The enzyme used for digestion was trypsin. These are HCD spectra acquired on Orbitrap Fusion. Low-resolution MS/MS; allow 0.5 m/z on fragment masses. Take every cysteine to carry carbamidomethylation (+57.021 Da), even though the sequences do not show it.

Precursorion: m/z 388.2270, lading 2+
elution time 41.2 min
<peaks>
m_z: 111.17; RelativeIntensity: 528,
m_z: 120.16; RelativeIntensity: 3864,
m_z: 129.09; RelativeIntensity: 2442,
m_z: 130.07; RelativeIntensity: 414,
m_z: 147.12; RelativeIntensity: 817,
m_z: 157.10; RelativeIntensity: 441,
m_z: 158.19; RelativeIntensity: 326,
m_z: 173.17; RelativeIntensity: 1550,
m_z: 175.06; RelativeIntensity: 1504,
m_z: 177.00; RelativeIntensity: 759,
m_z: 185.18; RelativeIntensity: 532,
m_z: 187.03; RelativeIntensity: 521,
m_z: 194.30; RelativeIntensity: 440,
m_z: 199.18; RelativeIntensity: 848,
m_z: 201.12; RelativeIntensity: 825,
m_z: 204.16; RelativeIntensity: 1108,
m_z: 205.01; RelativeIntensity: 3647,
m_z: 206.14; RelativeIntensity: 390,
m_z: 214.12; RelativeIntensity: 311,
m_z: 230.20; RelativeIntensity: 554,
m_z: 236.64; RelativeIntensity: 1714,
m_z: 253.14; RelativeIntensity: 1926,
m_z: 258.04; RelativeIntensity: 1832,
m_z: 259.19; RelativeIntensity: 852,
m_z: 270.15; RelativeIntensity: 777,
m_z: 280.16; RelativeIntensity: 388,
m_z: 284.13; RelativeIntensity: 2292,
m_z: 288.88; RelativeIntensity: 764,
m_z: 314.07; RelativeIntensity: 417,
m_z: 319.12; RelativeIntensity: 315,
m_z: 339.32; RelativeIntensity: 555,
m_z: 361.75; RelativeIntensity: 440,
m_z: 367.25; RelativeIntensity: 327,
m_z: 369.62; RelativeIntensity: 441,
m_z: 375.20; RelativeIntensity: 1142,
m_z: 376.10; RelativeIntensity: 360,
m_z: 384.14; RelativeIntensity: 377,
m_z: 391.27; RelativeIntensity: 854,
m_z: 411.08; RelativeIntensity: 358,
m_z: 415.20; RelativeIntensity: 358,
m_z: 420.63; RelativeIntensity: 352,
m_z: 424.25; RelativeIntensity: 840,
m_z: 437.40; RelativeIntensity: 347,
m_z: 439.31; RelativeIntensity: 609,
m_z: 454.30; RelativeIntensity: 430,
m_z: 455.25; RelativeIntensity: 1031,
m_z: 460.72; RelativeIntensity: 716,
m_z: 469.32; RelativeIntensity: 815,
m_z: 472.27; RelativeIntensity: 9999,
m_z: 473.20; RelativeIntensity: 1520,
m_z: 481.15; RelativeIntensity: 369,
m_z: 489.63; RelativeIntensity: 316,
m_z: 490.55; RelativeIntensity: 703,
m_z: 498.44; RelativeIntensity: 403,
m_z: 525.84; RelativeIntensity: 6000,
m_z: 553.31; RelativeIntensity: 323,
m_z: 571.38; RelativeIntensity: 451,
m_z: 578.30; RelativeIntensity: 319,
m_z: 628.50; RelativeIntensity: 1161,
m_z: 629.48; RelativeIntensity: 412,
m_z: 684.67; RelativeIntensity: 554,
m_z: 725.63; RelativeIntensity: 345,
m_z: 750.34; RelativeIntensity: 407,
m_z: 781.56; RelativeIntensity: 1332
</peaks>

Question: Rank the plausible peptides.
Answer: FGVPTVR
Assignment confidence: near certain

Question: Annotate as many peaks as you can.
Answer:
- y1, 175.06
- y3, 375.20
- y4, 472.27
- y4++, 236.64
- y5, 571.38
- b2, 205.01
- y1-H2O, 157.10
- y4-H2O, 454.30
- y4-NH3, 455.25
- y5-H2O, 553.31
- b2-H2O, 187.03
- a2, 177.00
- y3 iso1, 376.10
- y4 iso1, 473.20